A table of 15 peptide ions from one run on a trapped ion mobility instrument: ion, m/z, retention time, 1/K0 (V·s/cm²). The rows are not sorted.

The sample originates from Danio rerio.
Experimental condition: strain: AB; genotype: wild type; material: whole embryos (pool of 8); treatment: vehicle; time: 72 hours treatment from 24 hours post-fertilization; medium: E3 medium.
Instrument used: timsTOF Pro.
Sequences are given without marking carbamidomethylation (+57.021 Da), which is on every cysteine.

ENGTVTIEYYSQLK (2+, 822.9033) RT 62.4 min; 1/K0 = 1.040
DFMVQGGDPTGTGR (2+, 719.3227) RT 52.8 min; 1/K0 = 0.935
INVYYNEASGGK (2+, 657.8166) RT 52.4 min; 1/K0 = 0.917
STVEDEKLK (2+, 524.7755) RT 19.8 min; 1/K0 = 0.828
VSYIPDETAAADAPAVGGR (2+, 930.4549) RT 55.7 min; 1/K0 = 1.078
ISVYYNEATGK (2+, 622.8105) RT 53.1 min; 1/K0 = 0.890
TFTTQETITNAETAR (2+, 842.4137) RT 52.8 min; 1/K0 = 1.041
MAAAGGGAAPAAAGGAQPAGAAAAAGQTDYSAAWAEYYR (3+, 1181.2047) RT 62.2 min; 1/K0 = 1.150
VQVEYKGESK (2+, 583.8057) RT 20.8 min; 1/K0 = 0.892
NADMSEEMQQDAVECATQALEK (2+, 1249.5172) RT 62.0 min; 1/K0 = 1.279
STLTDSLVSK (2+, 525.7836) RT 57.3 min; 1/K0 = 0.822
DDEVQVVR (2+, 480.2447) RT 49.6 min; 1/K0 = 0.783
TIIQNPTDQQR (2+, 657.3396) RT 51.9 min; 1/K0 = 0.915
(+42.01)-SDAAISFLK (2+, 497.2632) RT 56.9 min; 1/K0 = 0.830
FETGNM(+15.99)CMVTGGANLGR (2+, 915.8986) RT 54.0 min; 1/K0 = 1.062